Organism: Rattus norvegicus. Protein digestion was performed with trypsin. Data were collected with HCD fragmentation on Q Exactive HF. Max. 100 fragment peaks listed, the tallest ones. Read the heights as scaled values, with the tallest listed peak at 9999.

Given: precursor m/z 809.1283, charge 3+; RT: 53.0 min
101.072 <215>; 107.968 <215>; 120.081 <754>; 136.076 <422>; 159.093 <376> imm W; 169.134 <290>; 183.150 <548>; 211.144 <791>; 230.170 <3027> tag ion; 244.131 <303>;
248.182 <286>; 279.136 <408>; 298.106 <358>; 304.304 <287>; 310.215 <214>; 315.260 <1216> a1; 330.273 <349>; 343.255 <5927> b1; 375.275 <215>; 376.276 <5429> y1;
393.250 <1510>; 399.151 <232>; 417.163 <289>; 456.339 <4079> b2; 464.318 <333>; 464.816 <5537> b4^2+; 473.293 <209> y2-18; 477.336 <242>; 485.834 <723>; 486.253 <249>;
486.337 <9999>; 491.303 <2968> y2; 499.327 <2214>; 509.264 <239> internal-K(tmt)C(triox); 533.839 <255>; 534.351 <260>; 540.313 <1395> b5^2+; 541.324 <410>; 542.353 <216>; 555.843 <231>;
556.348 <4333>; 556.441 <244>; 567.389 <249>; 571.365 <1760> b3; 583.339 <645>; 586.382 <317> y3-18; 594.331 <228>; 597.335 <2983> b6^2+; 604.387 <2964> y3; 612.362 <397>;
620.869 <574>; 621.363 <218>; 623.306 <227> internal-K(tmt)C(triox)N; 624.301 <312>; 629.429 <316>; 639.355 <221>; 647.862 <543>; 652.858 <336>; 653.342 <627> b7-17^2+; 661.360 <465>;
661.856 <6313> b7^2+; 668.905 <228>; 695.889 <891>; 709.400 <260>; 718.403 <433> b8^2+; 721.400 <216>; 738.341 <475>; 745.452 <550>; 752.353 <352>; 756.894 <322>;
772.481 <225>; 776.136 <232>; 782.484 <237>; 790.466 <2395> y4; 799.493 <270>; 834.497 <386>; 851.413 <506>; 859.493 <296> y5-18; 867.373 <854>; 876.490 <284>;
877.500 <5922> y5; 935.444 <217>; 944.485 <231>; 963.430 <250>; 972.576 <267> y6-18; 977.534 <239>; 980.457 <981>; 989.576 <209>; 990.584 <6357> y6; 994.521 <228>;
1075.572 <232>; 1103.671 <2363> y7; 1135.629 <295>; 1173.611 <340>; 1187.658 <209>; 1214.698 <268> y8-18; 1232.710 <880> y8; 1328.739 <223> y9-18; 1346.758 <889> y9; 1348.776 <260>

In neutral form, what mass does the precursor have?
2424.363 Da [(m/z − 1.00728) × 3].

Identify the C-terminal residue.
Lysine (K).

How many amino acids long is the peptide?
Number of residues: 14.

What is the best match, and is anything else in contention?
(tmt)-ILDK(tmt)C(triox)NEIISWLDK(tmt)
Probability: 90%

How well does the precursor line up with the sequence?
The calculated m/z is 809.1254, so the error is +3.6 ppm.